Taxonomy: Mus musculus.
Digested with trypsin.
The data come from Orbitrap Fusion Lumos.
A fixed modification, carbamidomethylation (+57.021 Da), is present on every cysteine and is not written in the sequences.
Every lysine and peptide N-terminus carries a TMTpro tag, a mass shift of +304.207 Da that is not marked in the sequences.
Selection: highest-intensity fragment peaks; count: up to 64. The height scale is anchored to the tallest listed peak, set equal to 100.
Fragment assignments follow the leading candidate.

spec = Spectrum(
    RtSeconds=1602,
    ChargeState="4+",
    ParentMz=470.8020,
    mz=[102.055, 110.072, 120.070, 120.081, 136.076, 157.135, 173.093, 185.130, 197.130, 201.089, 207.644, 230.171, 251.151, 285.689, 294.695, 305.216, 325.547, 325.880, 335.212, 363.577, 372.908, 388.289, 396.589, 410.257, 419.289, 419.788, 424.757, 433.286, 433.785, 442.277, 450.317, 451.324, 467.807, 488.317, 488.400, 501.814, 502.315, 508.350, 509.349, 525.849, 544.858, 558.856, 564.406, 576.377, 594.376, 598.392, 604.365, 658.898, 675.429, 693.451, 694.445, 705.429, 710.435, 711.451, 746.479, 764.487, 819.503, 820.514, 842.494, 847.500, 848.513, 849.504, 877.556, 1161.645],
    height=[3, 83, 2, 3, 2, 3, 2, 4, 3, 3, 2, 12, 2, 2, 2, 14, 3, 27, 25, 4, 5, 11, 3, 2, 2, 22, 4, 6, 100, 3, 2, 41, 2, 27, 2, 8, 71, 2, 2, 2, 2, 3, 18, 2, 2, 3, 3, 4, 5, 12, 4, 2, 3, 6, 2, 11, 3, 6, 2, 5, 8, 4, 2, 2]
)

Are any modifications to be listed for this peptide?
No, none to report.

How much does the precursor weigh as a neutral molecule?
1879.179 Da, obtained as 4 × (m/z − 1.00728).

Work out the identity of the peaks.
{"y1 +K": 451.324, "y2 +L": 564.406, "y3 +E": 693.451, "y4 +A": 764.487, "b2 2+ +EK": 433.785, "b3 2+ +H": 502.315, "b3 3+": 335.212, "b4 2+ +L": 558.856, "b4 3+": 372.908, "b5 2+ +A": 594.376, "b5 3+": 396.589, "b6 2+ +E": 658.898, "y4-H2O": 746.479, "int. LA-CO": 157.135, "int. AE-CO": 173.093, "int. LA": 185.130, "int. AE": 201.089, "int. HL": 251.151, "imm E": 102.055, "imm H": 110.072, "cleaved tag": 305.216}

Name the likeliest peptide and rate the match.
1) EKHLAELK	99%

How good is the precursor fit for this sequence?
m/z (calc) = 470.8001; error = +4.0 ppm.

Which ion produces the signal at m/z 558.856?
m/z 558.856 is assigned as b4 2+, that is, the first 4 residues (EKHL), charge 2+.